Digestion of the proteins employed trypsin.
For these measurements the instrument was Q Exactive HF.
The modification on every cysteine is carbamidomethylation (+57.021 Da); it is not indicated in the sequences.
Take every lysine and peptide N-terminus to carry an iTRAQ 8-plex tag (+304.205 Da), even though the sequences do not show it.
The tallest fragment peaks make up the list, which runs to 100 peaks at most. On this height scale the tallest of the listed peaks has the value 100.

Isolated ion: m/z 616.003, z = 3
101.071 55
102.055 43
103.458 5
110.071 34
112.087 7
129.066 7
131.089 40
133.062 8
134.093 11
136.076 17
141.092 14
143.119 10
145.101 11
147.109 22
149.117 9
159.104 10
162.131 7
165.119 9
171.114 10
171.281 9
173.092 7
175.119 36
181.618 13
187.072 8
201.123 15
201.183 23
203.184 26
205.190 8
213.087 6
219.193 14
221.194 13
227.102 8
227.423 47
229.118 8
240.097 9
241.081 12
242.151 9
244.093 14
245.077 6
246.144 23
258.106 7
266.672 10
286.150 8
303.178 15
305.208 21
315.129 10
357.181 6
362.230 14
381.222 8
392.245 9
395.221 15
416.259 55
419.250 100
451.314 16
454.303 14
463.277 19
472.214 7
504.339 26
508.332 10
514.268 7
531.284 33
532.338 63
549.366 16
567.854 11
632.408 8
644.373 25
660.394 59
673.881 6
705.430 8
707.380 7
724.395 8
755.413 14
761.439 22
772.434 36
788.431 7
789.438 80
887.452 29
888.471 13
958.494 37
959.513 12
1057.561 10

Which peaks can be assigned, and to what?
b2 419.25 | b5 789.44 | b3 532.34 | b4 660.39 | immonium Q 101.07 | y3 416.26 | immonium E 102.06 | y8 958.49 | y6 772.43 | y1 175.12 | y4 531.28 | y7 887.45 | a3 504.34 | y5 644.37 | a5 761.44 | internal EV-CO 201.12 | y2 303.18 | internal DQ 244.09 | y6-NH3 755.41 | b1 362.23 | y9 1057.56 | internal ADQ 315.13 | internal LQ 242.15 | internal QE-H2O 240.10 | internal EV 229.12 | y2-NH3 286.15 | internal AD 187.07 | y4-NH3 514.27 | internal QE 258.11 | immonium R-NH3 112.09

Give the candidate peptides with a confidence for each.
GGLQEVADQLDLQR
Estimated confidence: 0.99

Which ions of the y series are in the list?
y1, y2, y3, y4, y5, y6, y7, y8 and y9.

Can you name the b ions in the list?
b1, b2, b3, b4 and b5.